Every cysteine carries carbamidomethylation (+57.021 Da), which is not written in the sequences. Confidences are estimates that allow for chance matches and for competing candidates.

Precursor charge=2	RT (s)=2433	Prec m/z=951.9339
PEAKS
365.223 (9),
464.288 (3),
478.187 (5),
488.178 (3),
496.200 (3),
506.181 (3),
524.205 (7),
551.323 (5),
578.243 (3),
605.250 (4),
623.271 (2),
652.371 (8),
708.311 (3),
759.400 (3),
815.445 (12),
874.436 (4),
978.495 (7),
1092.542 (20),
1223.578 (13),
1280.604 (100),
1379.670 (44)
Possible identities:
1. GSTDYVGMNYYTSVFAK 99%
PTMs: none | Formula: C86H123N19O28S | Monoisotopic mass: 1901.8506 Da | Error: +1.4 ppm | Share of listed intensity explained: 91% | Backbone bonds with an ion: 10 of 16 | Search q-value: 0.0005
Explained peaks:
ion	m/z
y11	1280.604
y12	1379.670
y9	1092.542
y10	1223.578
y7	815.445
y3	365.223
y6	652.371
y8	978.495
b5	524.205
y5	551.323
b6-H2O	605.250
b5-H2O	506.181
y4	464.288
b6	623.271

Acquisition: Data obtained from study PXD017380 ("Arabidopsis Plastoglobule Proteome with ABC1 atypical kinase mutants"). The sample was taken from Arabidopsis thaliana. Recorded for this sample: strain: Col-0; time: 2.5 weeks growth; medium: soil, 16 hour photoperiod. Digestion enzyme: trypsin. The measurements were made on Q Exactive.